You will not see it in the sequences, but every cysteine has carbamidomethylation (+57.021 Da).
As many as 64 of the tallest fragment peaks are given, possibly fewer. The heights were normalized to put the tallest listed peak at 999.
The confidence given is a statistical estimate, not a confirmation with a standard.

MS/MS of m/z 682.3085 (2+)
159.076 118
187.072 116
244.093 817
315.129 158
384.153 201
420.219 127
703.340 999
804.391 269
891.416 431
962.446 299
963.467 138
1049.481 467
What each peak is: {"159.076": "a(2)", "187.072": "b(2)", "244.093": "b(3)", "315.129": "b(4)", "384.153": "b(5)-18", "420.219": "y(4)", "703.340": "y(7)", "804.391": "y(8)", "891.416": "y(9)", "962.446": "y(10)", "1049.481": "y(11)"}
Putative IDs:
#1 DAGASASTPGEASSR - near certain
Modifications: none | Chemical formula: C52H86N18O25 | Calculated mass: 1362.6012 Da | Share of listed intensity explained: 97% | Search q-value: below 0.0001

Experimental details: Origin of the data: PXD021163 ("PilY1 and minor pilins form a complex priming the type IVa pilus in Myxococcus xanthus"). The sample analysed here came from Myxococcus xanthus DK 1622. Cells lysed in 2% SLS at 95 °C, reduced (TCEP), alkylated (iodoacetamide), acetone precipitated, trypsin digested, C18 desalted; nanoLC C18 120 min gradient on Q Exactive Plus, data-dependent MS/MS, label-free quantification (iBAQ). Sample conditions: strain: DK1622 derivative. Cleavage enzyme: trypsin.